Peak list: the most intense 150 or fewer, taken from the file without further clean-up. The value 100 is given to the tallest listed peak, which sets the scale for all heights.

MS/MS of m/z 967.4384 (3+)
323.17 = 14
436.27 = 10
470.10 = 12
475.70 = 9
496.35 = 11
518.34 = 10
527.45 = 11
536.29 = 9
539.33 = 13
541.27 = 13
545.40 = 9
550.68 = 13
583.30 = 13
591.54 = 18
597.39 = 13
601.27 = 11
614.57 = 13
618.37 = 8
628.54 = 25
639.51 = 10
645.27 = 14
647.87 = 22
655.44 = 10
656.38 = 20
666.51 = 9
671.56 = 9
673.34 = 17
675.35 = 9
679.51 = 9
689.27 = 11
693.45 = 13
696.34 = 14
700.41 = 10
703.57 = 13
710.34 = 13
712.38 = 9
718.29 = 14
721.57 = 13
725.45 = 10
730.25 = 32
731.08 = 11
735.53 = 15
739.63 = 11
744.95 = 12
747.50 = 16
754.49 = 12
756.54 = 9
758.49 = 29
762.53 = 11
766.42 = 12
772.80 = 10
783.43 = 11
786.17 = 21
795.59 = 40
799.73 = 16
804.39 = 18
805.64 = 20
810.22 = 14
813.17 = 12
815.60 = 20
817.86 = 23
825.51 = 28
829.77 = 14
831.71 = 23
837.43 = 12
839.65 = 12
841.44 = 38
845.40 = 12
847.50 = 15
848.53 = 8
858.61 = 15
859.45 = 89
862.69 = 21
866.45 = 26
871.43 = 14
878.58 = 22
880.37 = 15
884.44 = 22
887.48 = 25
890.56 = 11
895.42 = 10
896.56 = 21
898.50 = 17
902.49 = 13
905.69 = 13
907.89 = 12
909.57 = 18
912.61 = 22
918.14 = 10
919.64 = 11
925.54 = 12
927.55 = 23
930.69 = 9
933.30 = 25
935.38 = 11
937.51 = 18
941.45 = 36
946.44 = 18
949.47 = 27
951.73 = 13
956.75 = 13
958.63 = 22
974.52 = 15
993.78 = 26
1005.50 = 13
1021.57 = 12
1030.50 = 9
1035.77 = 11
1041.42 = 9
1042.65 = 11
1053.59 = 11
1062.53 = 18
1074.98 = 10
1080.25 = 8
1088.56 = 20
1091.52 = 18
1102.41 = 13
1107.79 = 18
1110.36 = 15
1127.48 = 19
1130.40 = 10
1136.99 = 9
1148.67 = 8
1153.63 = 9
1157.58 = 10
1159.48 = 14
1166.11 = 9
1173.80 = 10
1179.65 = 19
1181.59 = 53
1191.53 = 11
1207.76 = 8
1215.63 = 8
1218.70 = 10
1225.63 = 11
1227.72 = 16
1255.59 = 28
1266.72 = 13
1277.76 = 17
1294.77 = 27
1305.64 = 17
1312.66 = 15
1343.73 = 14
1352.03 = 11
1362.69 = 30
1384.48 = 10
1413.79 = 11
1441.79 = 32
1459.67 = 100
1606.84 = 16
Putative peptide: GESAYHLTPPQIFPGGGEGYADHWQGE - probable
Explained intensity: 23%
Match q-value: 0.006
Measured neutral mass: 2899.293 Da
Interpreted peaks: b10^2 (527.45), b11^2 (591.54), b6 (645.27), y5 (656.38), b13^2 or y14-18^2 (721.57), y14^2 (730.25), b7 (758.49), b8-18 (841.44), b8 (859.45), y8 (1005.50), b10 (1053.59), y9 (1062.53), b11 (1181.59), y10 (1191.53), b12 (1294.77), y12 (1305.64), y13 (1362.69), b13 (1441.79), y14 (1459.67)

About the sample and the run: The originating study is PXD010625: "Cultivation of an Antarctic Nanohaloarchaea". Experimental condition: run type: fraction series; organism: Candidatus Nanohaloarchaeum antarcticus with Halorubrum lacusprofundi (enrichment co-culture); material: cells (whole cell protein extract); extract: SDS-PAGE gel slice, in-gel trypsin digest; fraction: gel slice 95-175 kDa. Digestion: trypsin. MS used: Orbitrap Fusion Lumos. Fragments were measured at unit resolution, so match them within 0.5 m/z.